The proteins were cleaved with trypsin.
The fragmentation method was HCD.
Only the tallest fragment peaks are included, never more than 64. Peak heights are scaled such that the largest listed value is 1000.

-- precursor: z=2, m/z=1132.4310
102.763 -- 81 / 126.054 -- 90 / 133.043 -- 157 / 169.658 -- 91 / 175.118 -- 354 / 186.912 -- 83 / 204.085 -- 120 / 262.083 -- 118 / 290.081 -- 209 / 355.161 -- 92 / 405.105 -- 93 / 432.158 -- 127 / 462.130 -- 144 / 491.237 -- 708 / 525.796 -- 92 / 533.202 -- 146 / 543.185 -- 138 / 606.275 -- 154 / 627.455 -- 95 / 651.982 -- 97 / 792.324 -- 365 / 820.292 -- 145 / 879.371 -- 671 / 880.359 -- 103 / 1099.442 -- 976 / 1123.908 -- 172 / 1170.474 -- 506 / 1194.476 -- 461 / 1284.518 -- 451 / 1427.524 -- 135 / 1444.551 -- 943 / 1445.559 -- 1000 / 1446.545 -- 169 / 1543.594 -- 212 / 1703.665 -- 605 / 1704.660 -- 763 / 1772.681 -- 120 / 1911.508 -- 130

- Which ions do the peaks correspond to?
  175.118 [y1], 491.237 [y4], 606.275 [y5], 792.324 [y7], 879.371 [y8], 1099.442 [y10], 1170.474 [y11], 1284.518 [y12], 1444.551 [y13], 1703.665 [y15], 290.081 [b2], 405.105 [b3], 462.130 [b4], 820.292 [b7], 1427.524 [y13-NH3], 543.185 [b5-H2O], 133.043 [a1], 262.083 [a2], 1123.908 [p-NH3++], 1445.559 [y13 13C], 1704.660 [y15 13C]

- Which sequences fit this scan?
  C(cam)EN(deam)GVC(cam)VC(cam)NAGYSGEDC(cam)GVR
Conf.: confident